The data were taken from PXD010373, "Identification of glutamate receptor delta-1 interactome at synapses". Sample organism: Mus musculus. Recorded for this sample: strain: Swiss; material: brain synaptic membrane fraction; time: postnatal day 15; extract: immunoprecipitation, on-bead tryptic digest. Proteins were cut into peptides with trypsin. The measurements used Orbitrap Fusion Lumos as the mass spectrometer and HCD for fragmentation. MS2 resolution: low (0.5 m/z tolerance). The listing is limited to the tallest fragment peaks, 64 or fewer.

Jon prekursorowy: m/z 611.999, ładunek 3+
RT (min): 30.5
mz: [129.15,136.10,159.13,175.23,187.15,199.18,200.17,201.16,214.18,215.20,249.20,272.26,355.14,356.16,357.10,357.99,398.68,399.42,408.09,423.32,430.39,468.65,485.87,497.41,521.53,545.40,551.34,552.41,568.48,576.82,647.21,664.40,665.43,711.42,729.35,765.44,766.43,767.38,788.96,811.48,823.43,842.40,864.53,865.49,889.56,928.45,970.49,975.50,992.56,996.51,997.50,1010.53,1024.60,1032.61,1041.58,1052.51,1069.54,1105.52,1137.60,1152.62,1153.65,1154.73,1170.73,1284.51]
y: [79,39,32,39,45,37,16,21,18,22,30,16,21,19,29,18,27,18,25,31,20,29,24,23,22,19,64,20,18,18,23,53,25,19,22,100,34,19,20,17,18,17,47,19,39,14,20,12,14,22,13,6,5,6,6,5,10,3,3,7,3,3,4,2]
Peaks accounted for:
y_1+ +R: 175.23
y_3+ +FT: 423.32
y_4+ +Q: 551.34
y_5+ +I: 664.40
y_6+ +T: 765.44
y_7+ +V: 864.53
y_8+ +Q: 992.56
y_9+ +I: 1105.52
y_13++: 788.96
b_4++: 272.26
b_6+ +GE: 729.35
b_7+ +I: 842.40
b_8+ +Q: 970.49
b_8++: 485.87
b_9+ +V: 1069.54
b_10+ +T: 1170.73
b_6-H2O+: 711.42
b_9-NH3+: 1052.51
b_10-H2O+: 1152.62
b_10-H2O++: 576.82
a_9+: 1041.58
y_4+ 13C: 552.41
y_5+ 13C: 665.43
y_6+ 13C: 766.43
y_7+ 13C: 865.49
Candidates, best first:
1. EKERGEIQVTIQFTR: 0.99
Chemical formula: C79H132N24O26
Bond coverage: 10 of 14
Measured neutral mass: 1832.975 Da